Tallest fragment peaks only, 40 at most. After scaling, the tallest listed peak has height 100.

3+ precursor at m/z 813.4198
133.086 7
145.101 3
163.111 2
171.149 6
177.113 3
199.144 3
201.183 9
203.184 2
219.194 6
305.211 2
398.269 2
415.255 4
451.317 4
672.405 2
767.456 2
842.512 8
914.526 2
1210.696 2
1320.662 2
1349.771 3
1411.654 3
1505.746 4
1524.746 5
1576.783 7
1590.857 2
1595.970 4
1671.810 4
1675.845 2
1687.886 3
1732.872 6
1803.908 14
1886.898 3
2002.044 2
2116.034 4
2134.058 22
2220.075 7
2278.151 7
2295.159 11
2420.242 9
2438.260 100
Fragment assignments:
y(1): 451.317
y(4): 767.456
y(5): 914.526
y(13): 1687.886
b(11): 1411.654
b(12): 1524.746
b(13): 1671.810
b(15): 1886.898
p: 2438.260
cleaved tag: 305.211
Likeliest peptide: [iTRAQ8plex]-SETESRGSESGIFTNTK[iTRAQ8plex]
Assignment confidence: fairly high
Runners-up: none found
PTMs: an iTRAQ 8-plex tag on the N-terminus and an iTRAQ 8-plex tag on K17 | Formula: C88[13C]14H168N28[15N]2O38 | Calculated mass: 2437.2546 Da | Share of listed intensity explained: 44% | Cleavages seen: 6 of 16 | Species: Homo sapiens | Precursor neutral mass: 2437.238 Da | Termini: one end was not made by the enzyme | Order not shown by the fragments: S1-E4, S5-G11, T14-N15

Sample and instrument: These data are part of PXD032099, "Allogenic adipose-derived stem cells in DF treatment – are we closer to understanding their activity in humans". The sample was sourced from Homo sapiens. Enzyme used for proteolysis: trypsin. Tandem mass spectra were obtained on Q Exactive. Fragment m/z values are singly charged equivalents where a charge could be assigned, and as recorded otherwise.